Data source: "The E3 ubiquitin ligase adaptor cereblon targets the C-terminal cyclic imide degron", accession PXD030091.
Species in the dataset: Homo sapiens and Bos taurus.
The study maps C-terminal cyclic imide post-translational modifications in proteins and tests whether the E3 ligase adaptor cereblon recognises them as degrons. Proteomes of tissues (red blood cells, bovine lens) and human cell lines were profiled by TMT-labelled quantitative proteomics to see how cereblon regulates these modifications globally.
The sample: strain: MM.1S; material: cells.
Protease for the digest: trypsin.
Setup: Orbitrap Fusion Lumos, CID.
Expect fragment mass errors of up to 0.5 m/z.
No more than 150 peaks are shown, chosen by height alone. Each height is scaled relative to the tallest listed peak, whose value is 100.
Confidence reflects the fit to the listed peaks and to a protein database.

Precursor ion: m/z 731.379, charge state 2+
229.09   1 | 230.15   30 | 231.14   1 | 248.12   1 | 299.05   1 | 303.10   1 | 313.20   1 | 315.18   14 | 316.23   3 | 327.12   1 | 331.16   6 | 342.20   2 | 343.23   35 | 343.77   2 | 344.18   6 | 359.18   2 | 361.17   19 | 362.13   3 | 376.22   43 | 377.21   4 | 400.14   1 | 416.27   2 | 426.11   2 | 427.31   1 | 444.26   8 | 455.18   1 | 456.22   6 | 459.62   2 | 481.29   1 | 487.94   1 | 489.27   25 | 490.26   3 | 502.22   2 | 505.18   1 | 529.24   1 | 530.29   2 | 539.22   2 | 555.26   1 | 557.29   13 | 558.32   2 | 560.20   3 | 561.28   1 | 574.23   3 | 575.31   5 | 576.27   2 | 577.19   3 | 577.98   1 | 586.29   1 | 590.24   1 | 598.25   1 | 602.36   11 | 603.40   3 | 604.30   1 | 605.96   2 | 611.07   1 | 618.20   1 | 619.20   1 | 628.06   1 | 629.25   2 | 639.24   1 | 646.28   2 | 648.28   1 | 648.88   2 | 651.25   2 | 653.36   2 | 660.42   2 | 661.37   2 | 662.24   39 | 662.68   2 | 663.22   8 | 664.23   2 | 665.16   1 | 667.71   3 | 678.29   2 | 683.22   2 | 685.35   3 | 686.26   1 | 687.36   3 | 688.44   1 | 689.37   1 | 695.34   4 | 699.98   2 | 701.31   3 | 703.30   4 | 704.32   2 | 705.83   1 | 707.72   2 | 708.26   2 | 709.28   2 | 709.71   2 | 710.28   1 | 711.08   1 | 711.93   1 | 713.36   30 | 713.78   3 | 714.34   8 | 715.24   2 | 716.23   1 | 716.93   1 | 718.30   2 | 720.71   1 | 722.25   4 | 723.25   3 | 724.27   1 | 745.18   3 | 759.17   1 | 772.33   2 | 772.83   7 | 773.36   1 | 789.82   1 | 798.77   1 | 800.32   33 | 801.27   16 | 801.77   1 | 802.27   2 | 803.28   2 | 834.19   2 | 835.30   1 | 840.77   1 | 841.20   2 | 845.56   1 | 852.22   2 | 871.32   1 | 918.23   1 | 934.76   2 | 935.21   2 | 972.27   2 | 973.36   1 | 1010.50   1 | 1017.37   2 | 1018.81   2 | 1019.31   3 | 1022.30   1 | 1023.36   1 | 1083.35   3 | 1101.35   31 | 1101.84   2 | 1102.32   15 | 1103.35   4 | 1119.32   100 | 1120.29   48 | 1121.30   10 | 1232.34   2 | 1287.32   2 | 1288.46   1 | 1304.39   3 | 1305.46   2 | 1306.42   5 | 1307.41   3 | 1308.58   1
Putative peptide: [+229.1629]-IPSTGDATEWR
How sure: 99%
Theoretical neutral mass: 1460.7462 Da; Explained intensity: 44%; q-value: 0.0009; Observed mass: 1460.743 Da
What each peak is: y2 = 361.17, y5 = 662.24, y10 = 1119.32, y10^2 = 560.20, b1 = 343.23, b5 = 685.35, b6 = 800.32, b9 = 1101.35, y4-NH3 = 574.23, b9-H2O = 1083.35, a1 = 315.18, a6 = 772.33, y2 isotope = 362.13, b5 isotope = 686.26, b6 isotope = 801.27, y10 isotope = 1120.29